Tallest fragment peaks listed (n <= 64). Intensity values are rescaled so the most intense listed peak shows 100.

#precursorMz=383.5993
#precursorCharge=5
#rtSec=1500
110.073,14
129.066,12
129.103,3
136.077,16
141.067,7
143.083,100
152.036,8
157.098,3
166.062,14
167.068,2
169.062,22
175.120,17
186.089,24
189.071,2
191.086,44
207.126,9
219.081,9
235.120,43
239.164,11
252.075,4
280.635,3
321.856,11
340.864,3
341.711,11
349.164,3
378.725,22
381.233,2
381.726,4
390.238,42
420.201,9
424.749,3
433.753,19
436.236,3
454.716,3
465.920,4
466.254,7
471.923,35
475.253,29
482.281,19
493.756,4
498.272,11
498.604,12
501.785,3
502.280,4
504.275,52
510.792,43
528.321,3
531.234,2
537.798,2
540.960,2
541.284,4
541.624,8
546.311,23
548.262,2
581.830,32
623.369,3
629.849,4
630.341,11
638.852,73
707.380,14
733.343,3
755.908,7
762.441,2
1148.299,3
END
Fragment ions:
m/z 175.12: y1
m/z 341.71: y5^2
m/z 390.24: y6^2
m/z 433.75: y7^2
m/z 482.28: y8^2
m/z 321.86: y8^3
m/z 510.79: y9^2
m/z 340.86: y9^3
m/z 546.31: y10^2
m/z 581.83: y11^2
m/z 638.85: y12^2
m/z 707.38: y13^2
m/z 471.92: y13^3
m/z 755.91: y14^2
m/z 504.28: y14^3
m/z 219.08: b2
m/z 762.44: y6-NH3
m/z 381.23: y6-H2O^2
m/z 381.73: y6-NH3^2
m/z 424.75: y7-H2O^2
m/z 501.79: y9-H2O^2
m/z 502.28: y9-NH3^2
m/z 537.80: y10-NH3^2
m/z 629.85: y12-H2O^2
m/z 630.34: y12-NH3^2
m/z 191.09: a2
m/z 129.07: AG internal
m/z 143.08: AA internal
m/z 186.09: GQ internal
m/z 189.07: MG internal
m/z 207.13: PH-CO internal
m/z 235.12: PH internal
m/z 349.16: PHN internal
m/z 420.20: GQPH internal
m/z 548.26: PHNAAG internal
m/z 110.07: imm. H
Suggested sequence: SMGQPHNAAGPSPHTLRR
Est. probability: 0.99
Alternatives: -
Explained intensity: 77%
Residues whose order the peaks leave open: S1-M2, G3-Q4, H14-R17

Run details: The sample under study is from Homo sapiens. The peptide ions were fragmented by HCD.